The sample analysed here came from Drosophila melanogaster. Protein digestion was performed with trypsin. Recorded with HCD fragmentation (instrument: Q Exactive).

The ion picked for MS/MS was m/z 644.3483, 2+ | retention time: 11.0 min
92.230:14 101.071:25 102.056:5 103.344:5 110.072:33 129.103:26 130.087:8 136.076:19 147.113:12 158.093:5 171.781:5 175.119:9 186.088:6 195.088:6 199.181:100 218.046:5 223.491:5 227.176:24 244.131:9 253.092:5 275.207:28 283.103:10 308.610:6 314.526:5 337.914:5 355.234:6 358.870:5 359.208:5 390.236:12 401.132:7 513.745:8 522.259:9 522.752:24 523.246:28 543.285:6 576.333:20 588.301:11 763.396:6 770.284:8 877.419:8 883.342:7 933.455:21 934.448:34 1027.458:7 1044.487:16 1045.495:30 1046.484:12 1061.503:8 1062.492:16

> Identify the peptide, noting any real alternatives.
IIQGNADSVDKK
Confidence: almost certain, 99%
Not ruled out: none found

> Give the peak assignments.
mz,ion
147.113,y1+
275.207,y2+
390.236,y3+
576.333,y5+
933.455,y9+
227.176,b2+
355.234,b3+
129.103,y1-H2O+
130.087,y1-NH3+
1044.487,y10-NH3+
522.259,y10-H2O++
522.752,y10-NH3++
199.181,a2+
158.093,internal-QG-CO
186.088,internal-QG
244.131,internal-DK
101.071,immonium Q

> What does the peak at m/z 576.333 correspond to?
mz=576.333; ion=y5+; description=the last 5 residues (SVDKK), charge 1+

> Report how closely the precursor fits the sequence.
The expected m/z is 644.3488, making the error -0.8 ppm.

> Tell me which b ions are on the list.
b2 and b3.